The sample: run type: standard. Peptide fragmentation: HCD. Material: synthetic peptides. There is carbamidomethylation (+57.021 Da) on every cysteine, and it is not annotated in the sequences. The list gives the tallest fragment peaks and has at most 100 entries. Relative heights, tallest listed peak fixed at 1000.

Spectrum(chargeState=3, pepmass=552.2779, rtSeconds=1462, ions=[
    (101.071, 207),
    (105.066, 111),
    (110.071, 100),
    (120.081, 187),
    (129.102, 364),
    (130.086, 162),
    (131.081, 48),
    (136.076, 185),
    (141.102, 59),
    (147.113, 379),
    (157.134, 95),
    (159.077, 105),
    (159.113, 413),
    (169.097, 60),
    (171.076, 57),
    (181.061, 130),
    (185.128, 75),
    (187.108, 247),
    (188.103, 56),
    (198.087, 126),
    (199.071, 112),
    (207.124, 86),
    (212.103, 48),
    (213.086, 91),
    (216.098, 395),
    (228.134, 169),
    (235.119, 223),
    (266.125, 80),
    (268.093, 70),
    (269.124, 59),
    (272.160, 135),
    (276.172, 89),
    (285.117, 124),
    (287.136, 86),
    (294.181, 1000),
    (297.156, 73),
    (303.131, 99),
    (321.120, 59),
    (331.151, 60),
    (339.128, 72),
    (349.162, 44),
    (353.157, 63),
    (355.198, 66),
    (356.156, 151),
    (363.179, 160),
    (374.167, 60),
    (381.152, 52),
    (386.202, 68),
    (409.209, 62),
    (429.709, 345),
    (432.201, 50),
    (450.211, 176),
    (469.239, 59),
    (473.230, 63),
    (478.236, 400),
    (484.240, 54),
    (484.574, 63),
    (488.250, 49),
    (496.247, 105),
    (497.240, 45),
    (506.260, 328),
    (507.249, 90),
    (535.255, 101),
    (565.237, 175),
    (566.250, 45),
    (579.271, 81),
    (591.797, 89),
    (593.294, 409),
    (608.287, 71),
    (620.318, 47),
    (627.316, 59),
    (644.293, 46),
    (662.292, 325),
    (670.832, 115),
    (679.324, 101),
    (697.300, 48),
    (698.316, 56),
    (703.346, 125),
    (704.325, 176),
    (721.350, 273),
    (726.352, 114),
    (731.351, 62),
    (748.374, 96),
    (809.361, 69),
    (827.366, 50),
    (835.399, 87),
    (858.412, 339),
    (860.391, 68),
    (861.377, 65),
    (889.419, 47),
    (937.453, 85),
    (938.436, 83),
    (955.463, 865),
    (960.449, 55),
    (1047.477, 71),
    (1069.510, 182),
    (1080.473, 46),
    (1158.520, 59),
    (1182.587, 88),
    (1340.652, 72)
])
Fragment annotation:
mz,ion
294.181,y_2
955.463,y_8
159.113,a_2
593.294,y_5
478.236,y_8++
216.098,internal SQ
147.113,y_1
129.102,y_1-H2O
429.709,y_7++
858.412,y_7
506.260,y_4
662.292,internal PHQSPD
721.350,y_6
187.108,b_2
235.119,internal PH
101.071,imm Q
120.081,imm F
1069.510,y_9
450.211,internal PHQS
704.325,y_6-NH3
228.134,internal LN
130.086,y_1-NH3
363.179,internal PHQ
272.160,internal SAL
198.087,internal SQ-H2O
703.346,y_6-H2O
285.117,internal SQS-H2O
670.832,y_12++
726.352,y_13-NH3++
159.077,internal SA
535.255,y_9++
110.071,imm H
303.131,internal SQS
157.134,internal AL-CO
213.086,internal PD
591.797,y_10++
276.172,y_2-H2O
1182.587,y_10
287.136,internal QSA
207.124,internal PH-CO
937.453,y_8-H2O
938.436,y_8-NH3
266.125,internal HQ
185.128,internal AL
1340.652,y_12
386.202,internal SALN
353.157,internal HQS
473.230,b_5
409.209,y_3
169.097,b_2-H2O
374.167,internal SQSA
627.316,y_11++
269.124,internal QSA-H2O
188.103,internal SQ-CO
488.250,y_4-H2O
212.103,internal NP
131.081,internal SA-CO
349.162,internal NPH
Candidates:
1. VSQSALNPHQSPDFK (high, 99%)
Molecular formula: C72H111N21O24
Theoretical neutral mass: 1653.8111 Da
Mass error: +0.5 ppm
Cleavages seen: 13 of 14
Neutral mass: 1653.812 Da
Residues whose order the peaks leave open: V1-S2